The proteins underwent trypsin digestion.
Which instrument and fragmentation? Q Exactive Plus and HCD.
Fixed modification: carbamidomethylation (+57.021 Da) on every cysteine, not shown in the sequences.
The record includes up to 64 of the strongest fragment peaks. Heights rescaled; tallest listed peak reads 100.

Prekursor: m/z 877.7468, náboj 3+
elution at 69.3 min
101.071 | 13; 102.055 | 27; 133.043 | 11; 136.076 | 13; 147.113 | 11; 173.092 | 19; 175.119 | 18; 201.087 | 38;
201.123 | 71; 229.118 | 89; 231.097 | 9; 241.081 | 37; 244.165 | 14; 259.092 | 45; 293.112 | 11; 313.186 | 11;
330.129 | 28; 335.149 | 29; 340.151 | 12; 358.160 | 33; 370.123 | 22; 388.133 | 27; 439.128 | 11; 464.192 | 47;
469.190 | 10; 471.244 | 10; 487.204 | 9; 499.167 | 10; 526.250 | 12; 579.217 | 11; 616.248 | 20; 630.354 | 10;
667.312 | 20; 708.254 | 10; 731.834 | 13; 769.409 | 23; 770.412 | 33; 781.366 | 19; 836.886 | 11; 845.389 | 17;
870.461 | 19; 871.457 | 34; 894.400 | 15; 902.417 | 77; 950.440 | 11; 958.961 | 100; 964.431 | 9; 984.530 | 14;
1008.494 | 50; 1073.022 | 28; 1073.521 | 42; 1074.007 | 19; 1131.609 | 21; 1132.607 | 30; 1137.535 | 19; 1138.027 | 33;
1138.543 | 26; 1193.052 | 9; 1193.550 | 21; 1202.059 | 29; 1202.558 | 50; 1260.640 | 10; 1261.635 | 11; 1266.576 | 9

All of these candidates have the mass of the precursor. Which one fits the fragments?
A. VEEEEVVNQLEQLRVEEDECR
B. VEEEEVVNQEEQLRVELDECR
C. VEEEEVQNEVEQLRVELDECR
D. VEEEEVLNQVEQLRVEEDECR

Choice D, VEEEEVLNQVEQLRVEEDECR. The counts of b and y ions that match are 17 for A, 14 for B, 14 for C and 20 for D.

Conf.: 0.99
Marked peaks: {"Q immonium": 101.071, "E immonium": 102.055, "C(cam) immonium": 133.043, "y1": 175.119, "a2": 201.123, "b2": 229.118, "internal-EE-CO": 231.097, "internal-EE-H2O": 241.081, "internal-EE": 259.092, "y2": 335.149, "b3-H2O": 340.151, "b3": 358.160, "internal-EEE-H2O": 370.123, "internal-EEE": 388.133, "y3": 464.192, "b4-H2O": 469.190, "internal-EEVL": 471.244, "b4": 487.204, "y4": 579.217, "b5": 616.248, "y10++": 667.312, "y5": 708.254, "y11++": 731.834, "y12++": 781.366, "y13-NH3++": 836.886, "y13++": 845.389, "y14++": 902.417, "y15-NH3++": 950.440, "y15++": 958.961, "y16++": 1008.494, "y17++": 1073.022, "y17++ isotope": 1073.521, "y18++": 1137.535, "y18++ isotope": 1138.027, "y19-H2O++": 1193.052, "y19-NH3++": 1193.550, "y19++": 1202.059, "y19++ isotope": 1202.558, "y20++": 1266.576}